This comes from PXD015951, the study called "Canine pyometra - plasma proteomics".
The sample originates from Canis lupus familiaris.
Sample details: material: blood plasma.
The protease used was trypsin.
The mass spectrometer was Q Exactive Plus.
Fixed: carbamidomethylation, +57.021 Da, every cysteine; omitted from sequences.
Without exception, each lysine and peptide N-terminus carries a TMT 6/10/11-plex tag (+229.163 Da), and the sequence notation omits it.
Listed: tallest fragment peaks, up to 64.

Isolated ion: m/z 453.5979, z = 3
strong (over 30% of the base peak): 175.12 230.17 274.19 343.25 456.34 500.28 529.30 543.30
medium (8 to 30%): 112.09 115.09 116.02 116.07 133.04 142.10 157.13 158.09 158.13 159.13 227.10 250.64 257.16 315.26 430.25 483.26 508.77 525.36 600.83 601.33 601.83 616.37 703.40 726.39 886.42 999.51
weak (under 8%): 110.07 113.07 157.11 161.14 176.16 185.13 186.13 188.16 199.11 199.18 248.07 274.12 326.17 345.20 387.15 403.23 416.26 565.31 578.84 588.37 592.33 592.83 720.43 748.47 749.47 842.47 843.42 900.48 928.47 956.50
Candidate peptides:
#1 IICSRPEVR: high, 99%
Modifications: only the fixed ones
Precursor error: +1.2 ppm
Explained intensity: 67%
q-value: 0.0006
Protein match: Complement component 4 binding protein alpha (LOC100855476, A0A8C0YYV5)
Protein positions: 244-252
Protein's organism: Canis lupus
Observed mass: 1357.772 Da
Order taken from the database: none
Assignments: 175.12: y1 +R, 274.19: y2 +V, 403.23: y3 +E, 500.28: y4 +P, 250.64: y4²⁺, 508.77: y8²⁺, 343.25: b1 +I, 456.34: b2 +I, 616.37: b3 +C, 703.40: b4 +S, 430.25: b5²⁺ +R, 543.30: b7²⁺ +PE, 592.83: b8²⁺ +V, 157.11: y1-H2O, 158.09: y1-NH3, 257.16: y2-NH3, 483.26: y4-NH3, 726.39: y6-NH3, 886.42: y7-NH3, 999.51: y8-NH3, 842.47: b5-NH3, 315.26: a1, 588.37: a3, 248.07: internal CS, 274.12: internal IC, 326.17: internal PEV, 112.09: imm(R-NH3), 133.04: imm(C(cam)), 230.17: intact tag